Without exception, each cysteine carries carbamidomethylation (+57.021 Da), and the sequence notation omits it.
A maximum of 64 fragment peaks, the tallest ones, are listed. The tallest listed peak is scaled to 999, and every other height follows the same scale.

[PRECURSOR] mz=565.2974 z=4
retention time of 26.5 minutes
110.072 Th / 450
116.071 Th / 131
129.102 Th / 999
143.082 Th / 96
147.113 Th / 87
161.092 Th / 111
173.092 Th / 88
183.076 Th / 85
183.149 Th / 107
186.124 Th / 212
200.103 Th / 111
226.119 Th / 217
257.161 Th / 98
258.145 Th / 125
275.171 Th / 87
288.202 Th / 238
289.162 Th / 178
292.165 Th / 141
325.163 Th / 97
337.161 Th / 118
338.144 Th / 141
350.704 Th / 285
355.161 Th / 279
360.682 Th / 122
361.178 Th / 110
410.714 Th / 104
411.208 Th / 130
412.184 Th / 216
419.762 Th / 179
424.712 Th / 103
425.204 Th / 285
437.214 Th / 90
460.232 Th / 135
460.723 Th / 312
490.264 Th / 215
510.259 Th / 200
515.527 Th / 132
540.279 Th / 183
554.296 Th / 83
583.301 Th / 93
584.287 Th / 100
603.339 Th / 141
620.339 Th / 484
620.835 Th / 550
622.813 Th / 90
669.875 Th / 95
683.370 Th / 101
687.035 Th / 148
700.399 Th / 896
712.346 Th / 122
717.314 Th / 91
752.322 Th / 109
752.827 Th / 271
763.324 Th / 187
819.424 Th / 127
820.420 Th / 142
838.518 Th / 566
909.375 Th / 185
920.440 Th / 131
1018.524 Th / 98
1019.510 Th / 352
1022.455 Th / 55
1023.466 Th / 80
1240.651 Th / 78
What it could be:
  AQ(deam)HVFQHAVPQEGKPITNQK - 55%
  AQHVFQ(deam)HAVPQEGKPITNQK - 45%
Protein's organism: Homo sapiens
Assigned peaks (best match): 110.07 (immonium H); 129.10 (y1-H2O); 147.11 (y1); 173.09 (a2); 183.08 (b2-H2O); 186.12 (int GK); 226.12 (int PQ); 257.16 (y2-H2O); 258.15 (y2-NH3); 275.17 (y2); 337.16 (int QHA); 338.14 (b3); 350.70 (y6++); 355.16 (int PQE); 412.18 (int PQEG); 425.20 (b7++); 437.21 (b4); 460.72 (b8++); 490.26 (y4); 510.26 (b9++); 540.28 (int PQEGK); 554.30 (int PITNQ); 584.29 (b5); 603.34 (y5); 620.34 (y11++); 620.84 (y11++ 13C); 622.81 (b11++); 669.88 (y12++); 683.37 (y6-NH3); 700.40 (y6); 712.35 (b6); 819.42 (b15-H2O++); 920.44 (b8); 1019.51 (b9)

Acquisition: Species sampled: Homo sapiens. Cleavage enzyme: trypsin. Fragmentation was done with HCD.